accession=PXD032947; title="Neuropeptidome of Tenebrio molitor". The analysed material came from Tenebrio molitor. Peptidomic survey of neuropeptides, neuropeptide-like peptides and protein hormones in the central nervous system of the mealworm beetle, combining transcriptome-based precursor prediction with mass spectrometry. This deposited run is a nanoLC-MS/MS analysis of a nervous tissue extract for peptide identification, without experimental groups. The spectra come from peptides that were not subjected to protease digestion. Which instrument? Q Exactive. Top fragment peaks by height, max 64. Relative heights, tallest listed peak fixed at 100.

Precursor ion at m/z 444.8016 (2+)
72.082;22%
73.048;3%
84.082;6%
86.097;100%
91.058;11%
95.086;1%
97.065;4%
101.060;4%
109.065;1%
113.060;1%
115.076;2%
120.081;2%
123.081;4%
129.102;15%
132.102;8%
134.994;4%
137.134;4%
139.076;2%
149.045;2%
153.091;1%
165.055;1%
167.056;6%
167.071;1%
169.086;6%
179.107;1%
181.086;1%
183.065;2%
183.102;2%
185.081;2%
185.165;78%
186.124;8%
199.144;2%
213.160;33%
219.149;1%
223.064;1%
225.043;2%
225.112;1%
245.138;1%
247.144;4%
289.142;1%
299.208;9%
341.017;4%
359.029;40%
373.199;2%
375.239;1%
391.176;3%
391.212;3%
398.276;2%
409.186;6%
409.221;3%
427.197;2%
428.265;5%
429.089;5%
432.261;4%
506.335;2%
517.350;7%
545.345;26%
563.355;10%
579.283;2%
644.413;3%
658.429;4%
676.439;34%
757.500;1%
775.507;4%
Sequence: IVLGKFVL, probability 99%
Mods: none
Elemental formula: C45H77N9O9
Monoisotopic mass: 887.5844 Da
Protein match: MSP domain-containing protein (GEV33_013482, A0A8J6H8Q0)
Order not shown by the fragments: K5-F6
What each peak is:
132.10: y1
506.34: y4
563.36: y5
676.44: y6
775.51: y7
213.16: b2
658.43: b6
757.50: b7
185.17: a2
186.12: int(GK)
219.15: int(FV-CO)
247.14: int(FV)
299.21: int(LGK)
375.24: int(KFV)
398.28: int(VLGK)
432.26: int(GKFV)
72.08: Imm-V
84.08: Imm-K-NH3
86.10: Imm-L/I
120.08: Imm-F